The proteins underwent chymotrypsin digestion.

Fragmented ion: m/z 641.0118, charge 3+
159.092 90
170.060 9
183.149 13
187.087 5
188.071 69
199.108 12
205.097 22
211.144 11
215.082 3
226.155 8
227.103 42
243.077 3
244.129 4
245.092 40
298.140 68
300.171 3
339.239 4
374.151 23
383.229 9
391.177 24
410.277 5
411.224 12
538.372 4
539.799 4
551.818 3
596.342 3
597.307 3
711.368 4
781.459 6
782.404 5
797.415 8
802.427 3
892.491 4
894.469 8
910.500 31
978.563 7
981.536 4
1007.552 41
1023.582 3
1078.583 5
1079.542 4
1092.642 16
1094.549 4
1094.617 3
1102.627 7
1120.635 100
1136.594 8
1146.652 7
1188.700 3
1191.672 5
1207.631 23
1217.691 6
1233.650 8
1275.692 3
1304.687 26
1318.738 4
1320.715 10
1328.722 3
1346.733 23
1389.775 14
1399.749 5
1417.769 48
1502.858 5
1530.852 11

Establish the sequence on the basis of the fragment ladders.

Neutral mass 1920.014 Da (precursor m/z 641.0118, 3+).

With a proton (1.007) as the starting point, the b ladder from the N-terminus reads:
b2 211.144: +210.137 = a gap (could be L/I + P, in either order)
b3 339.239: +128.095 = K
b4 410.277: +71.038 = A
b5 538.372: +128.095 = K
b(n) 781.459: +243.087 = a gap (could be D + Q, or E + N, or G + W, in either order)
b(n) 910.500: +129.041 = E
b(n) 1007.552: +97.052 = P
b(n) 1120.635: +113.083 = L/I
b(n) 1217.691: +97.056 = P
b(n) 1346.733: +129.042 = E
b(n) 1417.769: +71.036 = A
b(n) 1530.852: +113.083 = L/I
The last b ion falls 372.16 short of MH+ minus water, which corresponds to perhaps W + W

From these steps alone: [210.137 Da]KAK[243.087 Da]EPLPEAL[372.16 Da]. Mass does not tell L from I, so L stands for either.

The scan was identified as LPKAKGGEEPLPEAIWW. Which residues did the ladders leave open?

- LP: calculated 210.137, observed 210.137
- GGE: calculated 243.086, observed 243.087
- WW: calculated 372.159, observed 372.16
Whole peptide: calculated 1920.015 Da, measured 1920.014.

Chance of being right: 99%
Peak annotations:
- 159.092: imm. W
- 183.149: a2
- 187.087: y1-H2O
- 199.108: internal EP-CO
- 205.097: y1
- 211.144: b2
- 226.155: internal PK
- 227.103: internal EP
- 298.140: internal PEA
- 300.171: internal IW
- 339.239: b3
- 391.177: y2
- 410.277: b4
- 411.224: internal LPEA
- 538.372: b5
- 551.818: b11-H2O^2
- 597.307: internal PEAIW
- 781.459: b8
- 892.491: b9-H2O
- 910.500: b9
- 1007.552: b10
- 1092.642: a11
- 1102.627: b11-H2O
- 1120.635: b11
- 1217.691: b12
- 1318.738: a13
- 1328.722: b13-H2O
- 1346.733: b13
- 1389.775: a14
- 1399.749: b14-H2O
- 1417.769: b14
- 1502.858: a15
- 1530.852: b15